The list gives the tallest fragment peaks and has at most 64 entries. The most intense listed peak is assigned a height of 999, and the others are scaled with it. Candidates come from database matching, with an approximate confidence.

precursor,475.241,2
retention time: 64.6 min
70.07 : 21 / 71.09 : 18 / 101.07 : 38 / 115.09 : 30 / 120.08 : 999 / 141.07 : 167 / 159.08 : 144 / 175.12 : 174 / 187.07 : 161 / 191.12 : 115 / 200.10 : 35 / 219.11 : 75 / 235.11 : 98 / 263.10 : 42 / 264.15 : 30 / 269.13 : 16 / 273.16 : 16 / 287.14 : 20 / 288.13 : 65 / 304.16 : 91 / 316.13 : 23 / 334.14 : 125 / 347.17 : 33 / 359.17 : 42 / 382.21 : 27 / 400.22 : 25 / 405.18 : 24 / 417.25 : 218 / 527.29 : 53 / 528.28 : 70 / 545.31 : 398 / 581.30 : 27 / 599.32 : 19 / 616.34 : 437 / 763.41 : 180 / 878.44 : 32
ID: ADFAQIER, 0.99
Chemical formula: C41H64N12O14
Bonds covered: 7 of 7
Measured neutral mass: 948.467 Da
Matched peaks:
70.07 : 21 ? / 71.09 : 18 ? / 101.07 : 38 Imm-Q / 115.09 : 30 ? / 120.08 : 999 Imm-F / 141.07 : 167 ? / 159.08 : 144 a2 / 175.12 : 174 y1 / 187.07 : 161 b2 / 191.12 : 115 int. FA-CO / 200.10 : 35 int. AQ / 219.11 : 75 int. FA / 235.11 : 98 int. DF-CO / 263.10 : 42 int. DF / 264.15 : 30 y4-H2O++ / 269.13 : 16 ? / 273.16 : 16 y4++ / 287.14 : 20 y2-NH3 / 288.13 : 65 ? / 304.16 : 91 y2 / 316.13 : 23 b3-H2O / 334.14 : 125 b3 / 347.17 : 33 int. FAQ / 359.17 : 42 ? / 382.21 : 27 y6++ / 400.22 : 25 y3-NH3 / 405.18 : 24 b4 / 417.25 : 218 y3 / 527.29 : 53 y4-H2O / 528.28 : 70 y4-NH3 / 545.31 : 398 y4 / 581.30 : 27 ? / 599.32 : 19 y5-NH3 / 616.34 : 437 y5 / 763.41 : 180 y6 / 878.44 : 32 y7

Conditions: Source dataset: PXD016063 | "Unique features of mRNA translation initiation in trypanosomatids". The study covers Leishmania tarentolae and Trypanosoma cruzi strain CL Brener. Protease for the digest: trypsin. Instrument | Q Exactive.